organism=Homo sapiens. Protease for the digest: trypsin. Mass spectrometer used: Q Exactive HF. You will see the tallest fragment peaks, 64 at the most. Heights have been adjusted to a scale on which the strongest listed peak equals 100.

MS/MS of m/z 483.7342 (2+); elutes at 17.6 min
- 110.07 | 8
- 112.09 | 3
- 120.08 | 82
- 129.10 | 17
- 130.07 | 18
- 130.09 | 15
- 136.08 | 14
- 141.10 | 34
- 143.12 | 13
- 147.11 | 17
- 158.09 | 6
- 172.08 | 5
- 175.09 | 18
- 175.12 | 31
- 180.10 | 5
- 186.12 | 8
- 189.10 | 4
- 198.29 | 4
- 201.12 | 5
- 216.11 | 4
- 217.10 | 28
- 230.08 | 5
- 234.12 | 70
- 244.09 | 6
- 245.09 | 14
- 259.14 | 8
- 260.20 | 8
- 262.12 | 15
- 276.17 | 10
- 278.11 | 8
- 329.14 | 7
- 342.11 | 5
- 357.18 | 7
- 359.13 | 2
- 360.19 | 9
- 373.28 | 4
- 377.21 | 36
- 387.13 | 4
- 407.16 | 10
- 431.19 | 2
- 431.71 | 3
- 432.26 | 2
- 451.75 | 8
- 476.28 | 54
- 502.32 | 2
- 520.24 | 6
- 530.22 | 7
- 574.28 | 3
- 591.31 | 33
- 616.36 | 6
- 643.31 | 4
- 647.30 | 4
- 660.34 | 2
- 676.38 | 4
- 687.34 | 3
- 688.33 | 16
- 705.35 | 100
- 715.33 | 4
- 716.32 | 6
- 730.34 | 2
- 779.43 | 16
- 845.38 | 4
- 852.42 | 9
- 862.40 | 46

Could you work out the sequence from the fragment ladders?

The precursor, m/z 483.7342 with charge state 2+, has neutral mass 965.454 Da.

y ions read from the C-terminal end; the starting point is water plus a proton (19.018):
y1 175.12: +156.10 = R
y2 276.17: +101.05 = T
y3 377.21: +101.04 = T
y4 476.28: +99.07 = V
y5 591.31: +115.03 = D
y6 705.35: +114.04 = N
y7 852.42: +147.07 = F
Between the last y ion and the whole peptide (MH+): 114.04 = N

The match is the peptide NFNDVTTR. Its calculated mass is 965.457 Da.

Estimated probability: 0.99
Interpreted peaks: 705.35 y6; 120.08 immonium F; 234.12 a2; 476.28 y4; 377.21 y3; 591.31 y5; 175.12 y1; 688.33 y6-NH3; 262.12 b2; 245.09 b2-NH3; 276.17 y2; 360.19 y3-NH3; 852.42 y7; 259.14 y2-NH3; 329.14 int. NDV; 158.09 y1-NH3; 201.12 int. VT; 230.08 int. ND; 687.34 y6-H2O; 112.09 immonium R-NH3; 574.28 y5-NH3; 359.13 b3-NH3